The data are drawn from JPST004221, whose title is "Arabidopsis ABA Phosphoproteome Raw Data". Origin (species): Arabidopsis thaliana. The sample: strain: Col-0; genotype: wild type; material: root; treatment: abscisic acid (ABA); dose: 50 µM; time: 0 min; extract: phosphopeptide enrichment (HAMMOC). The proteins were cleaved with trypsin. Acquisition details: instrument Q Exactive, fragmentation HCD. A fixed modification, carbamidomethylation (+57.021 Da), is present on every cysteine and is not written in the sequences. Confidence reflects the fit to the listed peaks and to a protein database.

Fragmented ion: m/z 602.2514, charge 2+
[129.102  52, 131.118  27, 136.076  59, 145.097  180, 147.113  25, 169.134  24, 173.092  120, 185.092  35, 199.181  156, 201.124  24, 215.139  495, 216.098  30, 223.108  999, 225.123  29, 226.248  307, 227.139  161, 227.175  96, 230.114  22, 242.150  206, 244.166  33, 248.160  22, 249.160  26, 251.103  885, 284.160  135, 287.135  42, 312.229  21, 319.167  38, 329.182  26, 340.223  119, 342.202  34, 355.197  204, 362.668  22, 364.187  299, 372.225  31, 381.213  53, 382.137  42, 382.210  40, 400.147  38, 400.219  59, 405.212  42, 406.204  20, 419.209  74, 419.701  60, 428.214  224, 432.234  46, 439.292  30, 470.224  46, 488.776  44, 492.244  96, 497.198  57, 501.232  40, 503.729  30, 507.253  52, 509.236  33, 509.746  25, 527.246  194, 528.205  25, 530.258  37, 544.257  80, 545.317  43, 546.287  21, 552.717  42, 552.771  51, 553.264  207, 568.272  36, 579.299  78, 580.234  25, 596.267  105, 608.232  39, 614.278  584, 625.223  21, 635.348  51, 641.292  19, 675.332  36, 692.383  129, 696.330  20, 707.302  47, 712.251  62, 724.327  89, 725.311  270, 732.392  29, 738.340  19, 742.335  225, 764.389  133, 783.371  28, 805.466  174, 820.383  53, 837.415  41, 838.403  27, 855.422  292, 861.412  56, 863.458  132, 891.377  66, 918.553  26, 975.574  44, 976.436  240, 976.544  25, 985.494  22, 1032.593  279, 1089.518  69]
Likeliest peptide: SYLQSGDAS[+79.9663]PV
Chance of being right: 99%
Modified residues: phosphorylation on S9
Mass error: +2.2 ppm
Share of listed intensity explained: 50%
Bond coverage: 6 of 10
Protein match: E3 ubiquitin-protein ligase ATL15 (ATL15, Q9SK92)
Species: Arabidopsis thaliana
Measured neutral mass: 1202.488 Da
Residues whose order the peaks leave open: S1-Y2, G6-A8, P10-V11
Assigned peaks: 136.076 -> imm Y | 215.139 -> y2 | 216.098 -> int QS | 223.108 -> a2 | 242.150 -> int LQ | 251.103 -> b2 | 284.160 -> y3-H3PO4 | 329.182 -> int LQS | 355.197 -> y4-H3PO4 | 364.187 -> b3 | 382.137 -> y3 | 405.212 -> int YLQ | 470.224 -> y5-H3PO4 | 492.244 -> b4 | 527.246 -> y6-H3PO4 | 553.264 -> precursor-H3PO4²⁺ | 614.278 -> y7-H3PO4 | 625.223 -> y6 | 712.251 -> y7 | 742.335 -> y8-H3PO4 | 855.422 -> y9-H3PO4 | 891.377 -> b9-H3PO4